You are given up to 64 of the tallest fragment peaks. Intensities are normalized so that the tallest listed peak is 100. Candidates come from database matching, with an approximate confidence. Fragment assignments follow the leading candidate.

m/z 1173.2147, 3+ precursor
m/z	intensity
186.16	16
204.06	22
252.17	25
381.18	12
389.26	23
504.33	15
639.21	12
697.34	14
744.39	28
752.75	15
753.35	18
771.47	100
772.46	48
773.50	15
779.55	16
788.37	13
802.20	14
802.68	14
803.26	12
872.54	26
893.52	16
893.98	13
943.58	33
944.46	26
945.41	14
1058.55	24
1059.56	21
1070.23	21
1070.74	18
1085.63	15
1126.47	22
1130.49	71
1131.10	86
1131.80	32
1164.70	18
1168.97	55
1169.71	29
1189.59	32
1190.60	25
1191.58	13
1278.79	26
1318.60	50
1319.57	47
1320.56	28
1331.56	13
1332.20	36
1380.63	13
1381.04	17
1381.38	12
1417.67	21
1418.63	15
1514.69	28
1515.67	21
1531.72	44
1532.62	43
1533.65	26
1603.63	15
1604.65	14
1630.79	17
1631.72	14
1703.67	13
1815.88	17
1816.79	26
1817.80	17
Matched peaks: 252.17 [b2]; 381.18 [b3]; 389.26 [y3]; 504.33 [y4]; 639.21 [b5]; 752.75 [b12^2]; 771.47 [y7]; 772.46 [y7 iso1]; 802.68 [b13^2]; 872.54 [y8]; 943.58 [y9]; 1058.55 [y10]; 1059.56 [y10 iso1]; 1189.59 [y11]; 1190.60 [y11 iso1]; 1318.60 [y12]; 1319.57 [y12 iso1]; 1417.67 [y13]; 1418.63 [y13 iso1]; 1514.69 [y14-NH3]; 1515.67 [y14-NH3 iso1]; 1531.72 [y14]; 1532.62 [y14 iso1]; 1603.63 [b13]; 1604.65 [b13 iso1]; 1630.79 [y15]; 1631.72 [y15 iso1]; 1815.88 [y17]
First choice: NHEEEMKEFSN[Deamidated]QVVGQVNVEMDATPGIDLTR (confidence 45%); NHEEEMKEFSNQ[Deamidated]VVGQVNVEMDATPGIDLTR (confidence 40%)
The fragments leave the site open.
Protein match: Keratin, type I cytoskeletal 13 (KRT13, P13646)
Protein's organism: Homo sapiens
Precursor neutral mass: 3516.622 Da

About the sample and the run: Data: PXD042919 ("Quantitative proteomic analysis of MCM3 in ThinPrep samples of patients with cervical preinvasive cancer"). The analysed material came from Homo sapiens. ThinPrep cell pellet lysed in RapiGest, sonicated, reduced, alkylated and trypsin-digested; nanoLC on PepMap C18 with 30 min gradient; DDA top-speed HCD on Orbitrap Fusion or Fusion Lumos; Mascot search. Sample conditions: material: cervical cytology cells (ThinPrep liquid-based sample); method: Orbitrap Fusion Lumos, DDA. Proteins were digested with trypsin. The fragment scans are low resolution (about ±0.5 m/z).